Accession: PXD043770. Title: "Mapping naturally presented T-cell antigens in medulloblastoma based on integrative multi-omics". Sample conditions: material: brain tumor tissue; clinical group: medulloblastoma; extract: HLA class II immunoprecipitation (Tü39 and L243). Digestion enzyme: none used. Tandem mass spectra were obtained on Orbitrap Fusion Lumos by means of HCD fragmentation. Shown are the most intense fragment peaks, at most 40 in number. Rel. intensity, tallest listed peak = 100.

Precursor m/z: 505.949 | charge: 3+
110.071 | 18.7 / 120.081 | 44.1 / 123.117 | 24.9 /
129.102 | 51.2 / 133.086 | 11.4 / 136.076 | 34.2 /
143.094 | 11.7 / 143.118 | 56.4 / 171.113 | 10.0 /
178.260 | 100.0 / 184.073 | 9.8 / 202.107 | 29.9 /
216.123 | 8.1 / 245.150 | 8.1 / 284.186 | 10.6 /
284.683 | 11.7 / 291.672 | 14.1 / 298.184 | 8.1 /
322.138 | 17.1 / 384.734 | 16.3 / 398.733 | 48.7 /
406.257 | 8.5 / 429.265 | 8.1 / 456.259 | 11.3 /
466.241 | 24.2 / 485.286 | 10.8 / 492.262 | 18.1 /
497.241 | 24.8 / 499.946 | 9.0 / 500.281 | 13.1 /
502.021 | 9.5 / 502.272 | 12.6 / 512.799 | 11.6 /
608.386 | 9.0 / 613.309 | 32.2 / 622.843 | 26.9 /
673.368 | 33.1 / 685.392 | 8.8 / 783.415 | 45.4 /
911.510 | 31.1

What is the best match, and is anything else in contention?
GLTGYIKGIFGFRS
Reliability: 0.99

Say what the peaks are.
Imm-F (120.081), Imm-Y (136.076), a2 (143.118), b2 (171.113), internal TGY (322.138), y8(2+) (456.259), y4 (466.241), precursor-H2O(3+) (499.946), precursor-H2O(3+) 13C (500.281), y9(2+) (512.799), y5 (613.309), y11(2+) (622.843), y12(2+) (673.368), y7 (783.415), y8 (911.510)